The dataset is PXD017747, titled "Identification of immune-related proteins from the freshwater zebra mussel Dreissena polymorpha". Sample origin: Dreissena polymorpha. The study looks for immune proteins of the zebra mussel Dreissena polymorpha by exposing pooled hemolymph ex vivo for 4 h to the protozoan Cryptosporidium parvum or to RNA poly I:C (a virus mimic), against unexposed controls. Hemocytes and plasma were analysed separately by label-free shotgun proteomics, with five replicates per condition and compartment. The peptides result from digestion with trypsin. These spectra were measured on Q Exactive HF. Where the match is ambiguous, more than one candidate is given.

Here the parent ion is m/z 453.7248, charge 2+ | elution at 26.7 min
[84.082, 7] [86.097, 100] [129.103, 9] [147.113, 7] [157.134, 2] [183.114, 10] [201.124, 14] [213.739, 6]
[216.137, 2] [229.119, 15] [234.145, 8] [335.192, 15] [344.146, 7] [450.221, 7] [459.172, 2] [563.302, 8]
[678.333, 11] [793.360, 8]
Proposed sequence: LDDLDTSK (confidence 99%)
PTMs: none | Chemical formula: C37H63N9O17 | Theoretical neutral mass: 905.4342 Da | Error: +0.9 ppm | Bonds covered: 7 of 7
Matched peaks: imm(L/I) = 86.097, b2 = 229.119, y3 = 335.192, a2 = 201.124, y6 = 678.333, y1-H2O = 129.103, y7 = 793.360, y2 = 234.145, y5 = 563.302, y1 = 147.113, y4 = 450.221, imm(K-NH3) = 84.082, b3 = 344.146, y2-H2O = 216.137, internal-DDLD = 459.172